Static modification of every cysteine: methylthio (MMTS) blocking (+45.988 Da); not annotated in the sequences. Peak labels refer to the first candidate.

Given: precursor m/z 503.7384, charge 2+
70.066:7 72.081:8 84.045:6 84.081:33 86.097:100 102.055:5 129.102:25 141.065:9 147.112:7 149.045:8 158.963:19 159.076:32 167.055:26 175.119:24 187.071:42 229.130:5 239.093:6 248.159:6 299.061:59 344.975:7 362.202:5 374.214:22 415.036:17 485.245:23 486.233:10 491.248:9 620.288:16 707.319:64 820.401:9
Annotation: 84.05 = imm(E-H2O), 84.08 = imm(K-NH3), 86.10 = imm(L/I), 102.06 = imm(E), 129.10 = y1-H2O, 147.11 = y1, 159.08 = a2, 187.07 = b2, 248.16 = y2, 362.20 = y3, 491.25 = y4, 620.29 = y5, 707.32 = y6, 820.40 = y7
Candidate peptides:
* GEISEENTK | 99%
PTMs: none | Chemical formula: C40H67N11O19 | Error: +0.8 ppm | Matched intensity: 59% | Protein match: THO complex subunit HPR1 (HPR1, P17629) | Observed mass: 1005.462 Da | Stretches of unproven order: G1-E2

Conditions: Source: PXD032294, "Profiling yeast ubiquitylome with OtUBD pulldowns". The biological source of the sample is Saccharomyces cerevisiae. Recorded for this sample: material: whole cell lysate, affinity pulldown eluate; medium: YPD; time: mid-exponential phase. Protein digestion was performed with trypsin. Instrument | Q Exactive.